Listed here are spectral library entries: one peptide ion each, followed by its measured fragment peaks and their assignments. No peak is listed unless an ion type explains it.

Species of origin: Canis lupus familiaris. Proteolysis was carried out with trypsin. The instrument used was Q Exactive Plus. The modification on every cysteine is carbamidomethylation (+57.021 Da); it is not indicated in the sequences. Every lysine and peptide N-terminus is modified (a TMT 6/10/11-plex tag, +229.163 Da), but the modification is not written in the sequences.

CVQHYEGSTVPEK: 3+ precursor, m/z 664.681
110.072 1.00 Imm-H
602.371 0.75 y3
617.328 0.57 b3
377.697 0.42 b4++
136.076 0.27 Imm-Y
376.276 0.27 y1
523.750 0.22 b6++
230.170 0.21 tag ion
754.388 0.19 b4
552.261 0.15 b7++
489.268 0.14 b2
459.227 0.13 b5++
505.319 0.13 y2
301.690 0.12 y3++
390.200 0.10 b1
637.295 0.09 b9-H2O++
586.772 0.08 b8-H2O++
726.387 0.06 a4
701.439 0.06 y4
589.331 0.06 a3
293.112 0.05 internal-YE
946.530 0.04 y7
461.272 0.04 a2
301.129 0.04 internal-HY
1075.578 0.04 y8
350.135 0.03 internal-YEG
595.777 0.03 b8++
889.516 0.03 y6
133.043 0.03 Imm-C(cam)
101.071 0.02 Imm-Q
917.454 0.02 b5
362.208 0.02 a1
199.107 0.02 internal-PE-CO
273.134 0.02 internal-HY-CO
265.118 0.02 internal-YE-CO
227.102 0.02 internal-PE
1103.505 0.02 b7
1046.482 0.02 b6
584.360 0.02 y3-H2O
Match probability: 0.99

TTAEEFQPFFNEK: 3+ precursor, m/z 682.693
120.081 1.00 Imm-F
761.387 0.46 b5
632.345 0.25 b4
230.170 0.23 tag ion
217.133 0.21 internal-PF-CO
376.275 0.20 y1
619.361 0.18 y3
766.430 0.16 y4
1010.550 0.15 y6
503.302 0.12 b3
1036.515 0.11 b7
908.456 0.10 b6
245.128 0.10 internal-PF
733.392 0.10 a5
505.318 0.09 y2
102.055 0.09 Imm-E
101.071 0.08 Imm-Q
432.266 0.06 b2
913.499 0.05 y5
604.349 0.05 a4
331.218 0.05 b1
276.134 0.04 internal-FQ
880.462 0.04 a6
1008.521 0.03 a7
602.335 0.03 y3-NH3
505.778 0.03 y6++
749.404 0.02 y4-NH3
487.308 0.02 y2-H2O
993.528 0.02 y6-NH3
743.379 0.02 b5-H2O
303.223 0.01 a1
404.271 0.01 a2
262.119 0.01 internal-FN
Match probability: 0.99